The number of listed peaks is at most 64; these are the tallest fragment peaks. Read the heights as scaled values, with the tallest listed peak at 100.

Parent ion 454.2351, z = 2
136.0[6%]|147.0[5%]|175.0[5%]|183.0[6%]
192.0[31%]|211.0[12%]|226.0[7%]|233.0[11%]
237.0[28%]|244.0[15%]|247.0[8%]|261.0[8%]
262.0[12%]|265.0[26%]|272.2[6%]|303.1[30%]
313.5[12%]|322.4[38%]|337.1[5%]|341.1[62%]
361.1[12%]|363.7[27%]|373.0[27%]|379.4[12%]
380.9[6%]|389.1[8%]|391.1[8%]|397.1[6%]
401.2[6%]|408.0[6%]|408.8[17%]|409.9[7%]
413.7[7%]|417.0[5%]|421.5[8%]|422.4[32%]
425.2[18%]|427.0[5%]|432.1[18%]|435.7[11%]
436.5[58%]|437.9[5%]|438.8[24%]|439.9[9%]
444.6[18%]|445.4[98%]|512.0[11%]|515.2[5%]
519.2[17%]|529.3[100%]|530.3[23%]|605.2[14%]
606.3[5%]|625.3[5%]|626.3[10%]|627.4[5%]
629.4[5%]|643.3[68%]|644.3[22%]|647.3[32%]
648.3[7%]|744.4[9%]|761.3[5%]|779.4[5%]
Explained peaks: y1 = 147.0, a2 = 237.0, b2-H2O = 247.0, b2 = 265.0, y2 = 303.1, y5++ = 322.4, b3-H2O = 361.1, y3 = 432.1, p-H2O++ = 445.4, y4 = 529.3, y4 13C = 530.3, b5 = 605.2, b5 13C = 606.3, y5-H2O = 625.3, y5-NH3 = 626.3, y5-NH3 13C = 627.4, y5 = 643.3, y5 13C = 644.3, y6 = 744.4, b6 = 761.3
Putative peptide: YTNPERK, 0.99
Formula: C39H62N12O13; Calculated mass: 906.4559 Da; Precursor error: -0.3 ppm; Explained intensity: 47%; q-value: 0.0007; Protein: Alpha,alpha-phosphotrehalase (HNR31_002610, A0A7W0C0L9); Residues: 268-274

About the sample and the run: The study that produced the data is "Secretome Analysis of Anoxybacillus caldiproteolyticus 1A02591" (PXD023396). Sample from Thermaerobacillus caldiproteolyticus. Experimental condition: strain: 1A02591; material: culture supernatant (secretome); medium: casein medium (0.3% casein, 0.2% yeast extract, artificial seawater, pH 7.5); time: 12 h growth at 55°C; extract: TCA/acetone precipitated proteins, trypsin digest; genome: JAEILW000000000. Digestion of the proteins employed trypsin. Instrument: LTQ Orbitrap Elite, CID. Fragments were measured at unit resolution, so match them within 0.5 m/z.